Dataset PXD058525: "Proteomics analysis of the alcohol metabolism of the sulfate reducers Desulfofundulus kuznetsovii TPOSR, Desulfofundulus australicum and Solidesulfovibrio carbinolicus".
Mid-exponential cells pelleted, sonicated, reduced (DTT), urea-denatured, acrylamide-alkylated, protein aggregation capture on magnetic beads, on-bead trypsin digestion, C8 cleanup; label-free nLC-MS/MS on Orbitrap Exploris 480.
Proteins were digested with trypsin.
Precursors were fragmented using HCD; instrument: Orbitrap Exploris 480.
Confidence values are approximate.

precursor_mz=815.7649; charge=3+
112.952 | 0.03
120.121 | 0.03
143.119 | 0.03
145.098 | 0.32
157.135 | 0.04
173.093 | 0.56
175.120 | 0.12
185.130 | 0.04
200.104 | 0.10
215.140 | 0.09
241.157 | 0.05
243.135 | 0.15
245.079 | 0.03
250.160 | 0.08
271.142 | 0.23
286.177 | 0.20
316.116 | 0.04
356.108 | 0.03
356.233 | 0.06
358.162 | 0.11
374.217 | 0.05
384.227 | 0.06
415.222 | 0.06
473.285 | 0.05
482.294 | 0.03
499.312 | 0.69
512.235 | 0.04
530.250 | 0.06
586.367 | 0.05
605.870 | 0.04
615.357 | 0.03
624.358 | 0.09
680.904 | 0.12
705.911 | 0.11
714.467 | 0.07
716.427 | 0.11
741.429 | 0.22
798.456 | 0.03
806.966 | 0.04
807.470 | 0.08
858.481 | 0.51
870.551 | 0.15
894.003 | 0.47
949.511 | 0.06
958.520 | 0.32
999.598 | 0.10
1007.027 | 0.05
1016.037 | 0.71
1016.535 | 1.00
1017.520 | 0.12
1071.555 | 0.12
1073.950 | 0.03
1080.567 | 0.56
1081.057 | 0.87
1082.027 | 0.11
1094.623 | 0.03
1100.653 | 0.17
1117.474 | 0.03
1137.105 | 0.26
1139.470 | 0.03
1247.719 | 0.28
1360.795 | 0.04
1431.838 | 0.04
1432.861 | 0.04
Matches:
1. TALEDEASFAAEVLSLLADPARR 99%
Modifications: none
Formula: C106H173N29O37
Theoretical neutral mass: 2444.2547 Da
Matched intensity: 68%
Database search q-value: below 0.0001
Protein: Glycosyl transferase (C3Y92_01145, A0A4P6HG49)
Location: 342-364
Order not shown by the fragments: T1-A2, S8-F9, A11-E12, V13-L16, L17-D19, P20-R22
Fragment annotation:
112.952 | 0.03 <?>
120.121 | 0.03 <?>
143.119 | 0.03 <?>
145.098 | 0.32 <a2>
157.135 | 0.04 <internal-AL-28>
173.093 | 0.56 <b2>
175.120 | 0.12 <y1>
185.130 | 0.04 <internal-AL>
200.104 | 0.10 <?>
215.140 | 0.09 <internal-LE-28>
241.157 | 0.05 <?>
243.135 | 0.15 <internal-LE>
245.079 | 0.03 <internal-ED>
250.160 | 0.08 <y4^2+>
271.142 | 0.23 <?>
286.177 | 0.20 <b3>
316.116 | 0.04 <internal-DEA>
356.108 | 0.03 <?>
356.233 | 0.06 <?>
358.162 | 0.11 <internal-LED>
374.217 | 0.05 <?>
384.227 | 0.06 <?>
415.222 | 0.06 <b4>
473.285 | 0.05 <?>
482.294 | 0.03 <?>
499.312 | 0.69 <y4>
512.235 | 0.04 <b5-18>
530.250 | 0.06 <b5>
586.367 | 0.05 <?>
605.870 | 0.04 <y11^2+>
615.357 | 0.03 <?>
624.358 | 0.09 <?>
680.904 | 0.12 <?>
705.911 | 0.11 <y13^2+>
714.467 | 0.07 <?>
716.427 | 0.11 <?>
741.429 | 0.22 <y14^2+>
798.456 | 0.03 <y7>
806.966 | 0.04 <?>
807.470 | 0.08 <?>
858.481 | 0.51 <y16^2+>
870.551 | 0.15 <?>
894.003 | 0.47 <y17^2+>
949.511 | 0.06 <y18-18^2+>
958.520 | 0.32 <y18^2+>
999.598 | 0.10 <?>
1007.027 | 0.05 <y19-18^2+>
1016.037 | 0.71 <y19^2+>
1016.535 | 1.00 <y19^2+ isotope>
1017.520 | 0.12 <?>
1071.555 | 0.12 <y20-18^2+>
1073.950 | 0.03 <?>
1080.567 | 0.56 <y20^2+>
1081.057 | 0.87 <?>
1082.027 | 0.11 <?>
1094.623 | 0.03 <y10-17>
1100.653 | 0.17 <?>
1117.474 | 0.03 <?>
1137.105 | 0.26 <y21^2+>
1139.470 | 0.03 <?>
1247.719 | 0.28 <?>
1360.795 | 0.04 <?>
1431.838 | 0.04 <?>
1432.861 | 0.04 <?>